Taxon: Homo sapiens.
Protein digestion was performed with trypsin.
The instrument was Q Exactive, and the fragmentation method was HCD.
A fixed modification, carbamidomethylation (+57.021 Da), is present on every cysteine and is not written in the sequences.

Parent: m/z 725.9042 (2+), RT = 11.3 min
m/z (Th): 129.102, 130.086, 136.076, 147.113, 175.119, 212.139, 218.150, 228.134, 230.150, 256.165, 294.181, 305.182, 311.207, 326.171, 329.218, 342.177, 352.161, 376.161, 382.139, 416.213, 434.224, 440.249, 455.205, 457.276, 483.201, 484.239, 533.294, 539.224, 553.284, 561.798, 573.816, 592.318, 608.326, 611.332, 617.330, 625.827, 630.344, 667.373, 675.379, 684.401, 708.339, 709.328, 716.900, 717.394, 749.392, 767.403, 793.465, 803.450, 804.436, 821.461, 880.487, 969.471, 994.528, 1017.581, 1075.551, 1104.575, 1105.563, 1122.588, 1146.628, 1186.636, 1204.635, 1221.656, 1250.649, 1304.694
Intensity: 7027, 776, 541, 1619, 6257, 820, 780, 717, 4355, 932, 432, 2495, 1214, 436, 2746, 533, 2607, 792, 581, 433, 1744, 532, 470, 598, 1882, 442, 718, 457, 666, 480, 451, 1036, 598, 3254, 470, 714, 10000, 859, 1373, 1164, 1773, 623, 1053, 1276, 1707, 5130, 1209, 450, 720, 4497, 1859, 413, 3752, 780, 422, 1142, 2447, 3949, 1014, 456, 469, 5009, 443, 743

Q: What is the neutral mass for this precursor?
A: 1449.794 Da = 2 × (m/z − 1.00728).

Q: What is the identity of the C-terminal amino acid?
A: Residue: lysine (K).

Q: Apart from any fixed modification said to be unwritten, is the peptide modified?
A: Modifications to report: none.

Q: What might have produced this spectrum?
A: TKVQNIHPVESAK - secure, 99%

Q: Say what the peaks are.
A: 630.344 -> y6 | 129.102 -> y1-H2O | 767.403 -> y7 | 1221.656 -> y11 | 821.461 -> b7 | 230.150 -> b2 | 1122.588 -> y10 | 994.528 -> y9 | 611.332 -> y11^2 | 329.218 -> b3 | 305.182 -> y3 | 1105.563 -> y10-NH3 | 880.487 -> y8 | 434.224 -> y4 | 749.392 -> y7-H2O | 147.113 -> y1 | 675.379 -> y12^2 | 717.394 -> prec-NH3^2 | 311.207 -> b3-H2O | 793.465 -> a7 | 684.401 -> b6 | 1104.575 -> y10-H2O | 716.900 -> prec-H2O^2 | 1146.628 -> b10 | 667.373 -> b6-NH3 | 212.139 -> b2-H2O | 218.150 -> y2 | 1017.581 -> b9 | 130.086 -> y1-NH3 | 1304.694 -> b12 | 804.436 -> b7-NH3 | 533.294 -> y5 | 228.134 -> int(VQ) | 553.284 -> y10-NH3^2 | 457.276 -> b4 | 608.326 -> b11-H2O^2 | 342.177 -> int(VQN) | 440.249 -> b4-NH3 | 561.798 -> y10^2 | 617.330 -> b11^2 | 1204.635 -> y11-NH3 | 573.816 -> b10^2 | 803.450 -> b7-H2O | 484.239 -> int(PVESA) | 326.171 -> int(PVE) | 416.213 -> y4-H2O

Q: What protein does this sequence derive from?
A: Nucleobindin-2 (NUCB2, P80303), residues 32 to 44.

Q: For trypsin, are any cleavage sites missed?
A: The number of missed sites is 1: after K2.

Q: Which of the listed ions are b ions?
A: b2, b3, b4, b6, b7, b9, b10, b11 and b12.